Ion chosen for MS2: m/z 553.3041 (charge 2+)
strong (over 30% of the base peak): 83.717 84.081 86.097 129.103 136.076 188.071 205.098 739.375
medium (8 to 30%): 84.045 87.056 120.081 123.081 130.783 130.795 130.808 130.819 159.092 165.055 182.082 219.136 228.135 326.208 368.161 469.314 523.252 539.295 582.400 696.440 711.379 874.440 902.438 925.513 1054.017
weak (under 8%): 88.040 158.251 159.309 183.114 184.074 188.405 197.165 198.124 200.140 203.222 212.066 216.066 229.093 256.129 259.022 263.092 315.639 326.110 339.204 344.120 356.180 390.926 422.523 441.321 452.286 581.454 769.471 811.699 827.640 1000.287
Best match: KLNILNNNY - confident
Modifications: none | Chemical formula: C49H80N14O15 | Calculated monoisotopic mass: 1104.5928 Da | Mass error: +0.8 ppm | Share of listed intensity explained: 34% | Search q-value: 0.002 | Source protein: Apolipoprotein L1 (APOL1, O14791) | Organism: Homo sapiens | Residues the ladder does not order: K1-I4
Interpreted peaks: y1 = 182.082, b4 = 469.314, b5 = 582.400, b6 = 696.440, b3-NH3 = 339.204, b4-NH3 = 452.286, a4 = 441.321, immonium K-NH3 = 84.081, immonium L/I = 86.097, immonium N = 87.056, immonium Y = 136.076

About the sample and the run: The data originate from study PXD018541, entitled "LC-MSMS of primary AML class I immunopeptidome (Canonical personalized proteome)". The sample derives from Homo sapiens. The sample: material: leukemic blasts; clinical group: acute myeloid leukemia; extract: MHC class I peptides. There was no protease digestion in this experiment. Source instrument: Q Exactive HF.